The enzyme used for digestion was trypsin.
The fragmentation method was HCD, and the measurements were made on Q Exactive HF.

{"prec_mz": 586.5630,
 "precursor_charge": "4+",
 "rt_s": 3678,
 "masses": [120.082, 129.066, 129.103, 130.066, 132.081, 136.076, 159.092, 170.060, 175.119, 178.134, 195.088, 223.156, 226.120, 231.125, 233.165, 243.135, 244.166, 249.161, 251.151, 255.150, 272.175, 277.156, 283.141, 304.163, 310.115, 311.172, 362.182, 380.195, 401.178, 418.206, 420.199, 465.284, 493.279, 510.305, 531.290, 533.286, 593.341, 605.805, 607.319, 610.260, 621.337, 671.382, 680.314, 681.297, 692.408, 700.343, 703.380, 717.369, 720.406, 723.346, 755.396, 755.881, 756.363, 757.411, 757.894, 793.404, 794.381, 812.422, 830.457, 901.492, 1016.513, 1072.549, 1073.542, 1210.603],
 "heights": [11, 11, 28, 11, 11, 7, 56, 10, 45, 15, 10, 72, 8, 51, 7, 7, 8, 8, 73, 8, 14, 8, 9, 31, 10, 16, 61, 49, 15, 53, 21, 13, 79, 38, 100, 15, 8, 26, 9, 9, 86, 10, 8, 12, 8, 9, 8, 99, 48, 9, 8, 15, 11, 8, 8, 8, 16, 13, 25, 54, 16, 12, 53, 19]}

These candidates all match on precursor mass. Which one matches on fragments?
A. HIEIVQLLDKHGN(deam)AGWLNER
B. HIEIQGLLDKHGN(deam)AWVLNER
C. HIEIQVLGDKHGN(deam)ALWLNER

C, HIEIQVLGDKHGN(deam)ALWLNER. The b and y ions that match come to 11 for A, 9 for B and 19 for C.

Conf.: very high
Assignments:
  159.092 W immonium
  175.119 y1
  195.088 int HG
  223.156 a2
  243.135 int IE
  251.151 b2
  304.163 y2
  310.115 int HGN(deam)
  311.172 b5++
  362.182 b3-H2O
  380.195 b3
  401.178 y3-NH3
  418.206 y3
  465.284 a4
  493.279 b4
  531.290 y4
  593.341 a5
  605.805 y10++
  621.337 b5
  692.408 a6
  700.343 y5-NH3
  703.380 b6-NH3
  717.369 y5
  720.406 b6
  755.881 y13++
  812.422 y14++
  830.457 y6
  901.492 y7
  1016.513 y8
  1073.542 y9
  1210.603 y10